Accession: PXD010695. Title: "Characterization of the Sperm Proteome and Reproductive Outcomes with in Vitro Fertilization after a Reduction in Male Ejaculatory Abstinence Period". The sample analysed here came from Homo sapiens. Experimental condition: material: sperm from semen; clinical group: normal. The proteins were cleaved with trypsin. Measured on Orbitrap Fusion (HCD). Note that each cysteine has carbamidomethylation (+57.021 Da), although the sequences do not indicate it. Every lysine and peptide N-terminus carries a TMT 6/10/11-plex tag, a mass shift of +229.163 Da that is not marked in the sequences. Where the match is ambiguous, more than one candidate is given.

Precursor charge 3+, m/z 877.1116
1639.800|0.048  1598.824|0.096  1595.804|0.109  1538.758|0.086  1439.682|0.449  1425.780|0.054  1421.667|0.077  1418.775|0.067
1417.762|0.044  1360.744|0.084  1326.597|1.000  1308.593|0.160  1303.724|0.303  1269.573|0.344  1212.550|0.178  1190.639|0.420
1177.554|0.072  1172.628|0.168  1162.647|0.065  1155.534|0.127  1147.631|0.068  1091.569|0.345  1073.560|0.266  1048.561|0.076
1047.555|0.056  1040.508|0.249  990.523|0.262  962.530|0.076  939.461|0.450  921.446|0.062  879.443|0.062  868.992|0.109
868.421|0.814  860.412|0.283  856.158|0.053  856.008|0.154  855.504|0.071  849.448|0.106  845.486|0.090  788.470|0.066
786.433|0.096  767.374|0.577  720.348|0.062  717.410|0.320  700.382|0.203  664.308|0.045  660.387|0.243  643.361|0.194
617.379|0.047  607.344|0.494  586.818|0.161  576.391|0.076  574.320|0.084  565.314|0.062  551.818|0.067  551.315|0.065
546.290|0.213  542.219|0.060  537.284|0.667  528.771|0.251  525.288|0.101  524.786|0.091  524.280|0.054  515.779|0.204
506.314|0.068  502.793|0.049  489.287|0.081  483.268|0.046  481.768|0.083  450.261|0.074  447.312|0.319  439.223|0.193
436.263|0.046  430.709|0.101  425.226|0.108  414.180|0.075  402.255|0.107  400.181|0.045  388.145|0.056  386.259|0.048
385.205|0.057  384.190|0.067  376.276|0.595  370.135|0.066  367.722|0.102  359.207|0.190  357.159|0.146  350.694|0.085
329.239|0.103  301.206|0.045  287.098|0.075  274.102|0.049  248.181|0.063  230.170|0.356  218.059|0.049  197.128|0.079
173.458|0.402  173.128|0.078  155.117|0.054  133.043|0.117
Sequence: ATSR[+0.9840]GCITIIGGGDTATCCAK - 0.65
Peak labels: 376.276 -> y1, 447.312 -> y2, 607.344 -> y3, 767.374 -> y4, 384.190 -> y4^2+, 868.421 -> y5, 939.461 -> y6, 1040.508 -> y7, 1155.534 -> y8, 1212.550 -> y9, 1269.573 -> y10, 1326.597 -> y11, 1439.682 -> y12, 720.348 -> y12^2+, 301.206 -> b1, 402.255 -> b2, 489.287 -> b3, 1190.639 -> b9, 1303.724 -> b10, 1360.744 -> b11, 1417.762 -> b12, 921.446 -> y6-H2O, 1308.593 -> y11-H2O, 1421.667 -> y12-H2O, 1172.628 -> b9-H2O, 586.818 -> b9-H2O^2+, 643.361 -> b10-H2O^2+, 700.382 -> b12-H2O^2+, 1162.647 -> a9, 218.059 -> GC internal, 274.102 -> GDT internal, 287.098 -> GGGD internal, 133.043 -> imm(C(cam)), 230.170 -> cleaved tag, 1418.775 -> b12 isotope